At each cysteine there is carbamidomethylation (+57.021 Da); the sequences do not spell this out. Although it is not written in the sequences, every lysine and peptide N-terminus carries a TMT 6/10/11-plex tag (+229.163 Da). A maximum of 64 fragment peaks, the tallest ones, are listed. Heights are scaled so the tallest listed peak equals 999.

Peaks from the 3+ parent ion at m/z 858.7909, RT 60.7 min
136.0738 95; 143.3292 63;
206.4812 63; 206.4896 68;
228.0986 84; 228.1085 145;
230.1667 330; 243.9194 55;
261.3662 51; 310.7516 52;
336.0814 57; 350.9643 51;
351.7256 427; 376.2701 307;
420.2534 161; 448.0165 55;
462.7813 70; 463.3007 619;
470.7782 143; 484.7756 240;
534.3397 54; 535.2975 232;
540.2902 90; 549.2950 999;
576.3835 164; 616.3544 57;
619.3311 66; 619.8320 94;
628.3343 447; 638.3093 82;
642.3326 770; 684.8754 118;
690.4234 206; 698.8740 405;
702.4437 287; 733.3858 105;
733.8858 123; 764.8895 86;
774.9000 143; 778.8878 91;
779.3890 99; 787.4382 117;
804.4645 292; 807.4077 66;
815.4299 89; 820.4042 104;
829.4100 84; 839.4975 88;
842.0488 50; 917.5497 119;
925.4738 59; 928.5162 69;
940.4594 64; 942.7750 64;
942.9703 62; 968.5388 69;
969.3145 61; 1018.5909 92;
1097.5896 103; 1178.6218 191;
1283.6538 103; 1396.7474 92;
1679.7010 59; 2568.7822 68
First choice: KDHEEWICTINNISK, probability 0.99
PTMs: only the fixed ones; Molecular formula: C105[13C]12H187N26[15N]3O33S; Cleavages seen: 13 of 14; From protein: DCC-interacting protein 13-alpha (Appl1, Q8K3H0); Organism: Mus musculus; Neutral mass: 2573.351 Da; Residues the ladder does not order: K1-D2
Peak labels:
136.0738 95 ?; 143.3292 63 ?;
206.4812 63 ?; 206.4896 68 ?;
228.0986 84 ?; 228.1085 145 ?;
230.1667 330 whole tag; 243.9194 55 ?;
261.3662 51 ?; 310.7516 52 ?;
336.0814 57 ?; 350.9643 51 ?;
351.7256 427 b2^2+; 376.2701 307 y1;
420.2534 161 b3^2+; 448.0165 55 ?;
462.7813 70 ?; 463.3007 619 y2;
470.7782 143 ?; 484.7756 240 b4^2+;
534.3397 54 ?; 535.2975 232 ?;
540.2902 90 b5-H2O^2+; 549.2950 999 b5^2+;
576.3835 164 y3; 616.3544 57 ?;
619.3311 66 ?; 619.8320 94 ?;
628.3343 447 ?; 638.3093 82 ?;
642.3326 770 b6^2+; 684.8754 118 ?;
690.4234 206 y4; 698.8740 405 b7^2+;
702.4437 287 b2; 733.3858 105 ?;
733.8858 123 ?; 764.8895 86 ?;
774.9000 143 ?; 778.8878 91 b8^2+;
779.3890 99 b8^2+ 13C; 787.4382 117 y5-NH3;
804.4645 292 y5; 807.4077 66 ?;
815.4299 89 ?; 820.4042 104 b9-H2O^2+;
829.4100 84 b9^2+; 839.4975 88 b3;
842.0488 50 ?; 917.5497 119 y6;
925.4738 59 ?; 928.5162 69 ?;
940.4594 64 ?; 942.7750 64 ?;
942.9703 62 b11^2+; 968.5388 69 b4;
969.3145 61 ?; 1018.5909 92 y7;
1097.5896 103 b5; 1178.6218 191 y8;
1283.6538 103 b6; 1396.7474 92 b7;
1679.7010 59 ?; 2568.7822 68 ?

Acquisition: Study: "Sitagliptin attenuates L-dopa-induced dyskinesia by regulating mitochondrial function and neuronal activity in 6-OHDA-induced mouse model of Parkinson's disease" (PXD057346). Sample organism: Mus musculus. Sample conditions: run type: fraction series; material: striatum; mixed conditions: vehicle + L-dopa and sitagliptin + L-dopa; fraction: fraction 09. The digesting enzyme was trypsin. MS instrument: Orbitrap Exploris 240 | fragmentation: HCD.